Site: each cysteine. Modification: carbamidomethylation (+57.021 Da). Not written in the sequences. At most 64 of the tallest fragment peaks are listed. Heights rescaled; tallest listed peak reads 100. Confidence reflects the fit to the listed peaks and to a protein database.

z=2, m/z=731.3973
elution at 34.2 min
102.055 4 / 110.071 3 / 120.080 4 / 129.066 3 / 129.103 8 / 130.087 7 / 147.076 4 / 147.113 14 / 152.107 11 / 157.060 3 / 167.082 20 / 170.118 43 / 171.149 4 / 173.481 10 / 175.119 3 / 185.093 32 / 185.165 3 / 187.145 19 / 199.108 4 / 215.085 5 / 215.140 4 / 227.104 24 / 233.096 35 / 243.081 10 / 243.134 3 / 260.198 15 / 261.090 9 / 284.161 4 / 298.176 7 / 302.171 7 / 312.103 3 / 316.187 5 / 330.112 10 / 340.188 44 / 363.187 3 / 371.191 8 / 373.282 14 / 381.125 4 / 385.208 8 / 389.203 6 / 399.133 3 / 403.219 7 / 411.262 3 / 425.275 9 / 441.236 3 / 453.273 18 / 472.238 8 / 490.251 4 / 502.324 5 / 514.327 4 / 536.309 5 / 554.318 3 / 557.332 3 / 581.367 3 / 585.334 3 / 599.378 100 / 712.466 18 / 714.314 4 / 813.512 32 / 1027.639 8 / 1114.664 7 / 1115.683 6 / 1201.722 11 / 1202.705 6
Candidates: {"EMSSK[hydroxyisobutyryl]TIPELLK": "90%"}
Modified residues: hydroxyisobutyrylation on K5
Chemical formula: C64H112N14O22S
Calculated mass: 1460.7796 Da
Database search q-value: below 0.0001
Taxon: Mus musculus
Neutral mass: 1460.780 Da
Order taken from the database: E1-M2
Peaks accounted for: 102.055 a1 | 129.103 y1-H2O | 130.087 y1-NH3 | 147.113 y1 | 187.145 int TI-CO | 199.108 int PE-CO | 215.140 int TI | 227.104 int PE | 233.096 a2 | 243.081 b2-H2O | 243.134 int EL | 260.198 y2 | 261.090 b2 | 284.161 int SK[hydroxyisobutyryl]-H2O | 298.176 int K[hydroxyisobutyryl]T-H2O | 302.171 int SK[hydroxyisobutyryl] | 316.187 int K[hydroxyisobutyryl]T | 330.112 b3-H2O | 340.188 int IPE | 371.191 int SSK[hydroxyisobutyryl]-H2O | 373.282 y3 | 385.208 int SK[hydroxyisobutyryl]T-H2O | 389.203 int SSK[hydroxyisobutyryl] | 403.219 int SK[hydroxyisobutyryl]T | 441.236 int TIPE | 453.273 int IPEL | 490.251 int SSK[hydroxyisobutyryl]T | 502.324 y4 | 514.327 y8^2 | 581.367 y5-H2O | 599.378 y5 | 712.466 y6 | 813.512 y7 | 1027.639 y8 | 1114.664 y9 | 1201.722 y10

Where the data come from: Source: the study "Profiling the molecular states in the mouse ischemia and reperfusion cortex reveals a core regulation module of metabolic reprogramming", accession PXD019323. Species: Mus musculus. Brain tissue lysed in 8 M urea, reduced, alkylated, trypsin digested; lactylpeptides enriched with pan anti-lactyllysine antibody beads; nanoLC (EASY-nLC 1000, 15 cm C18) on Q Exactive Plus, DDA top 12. Enzyme: trypsin. MS2 spectra: HCD, acquired on Q Exactive Plus.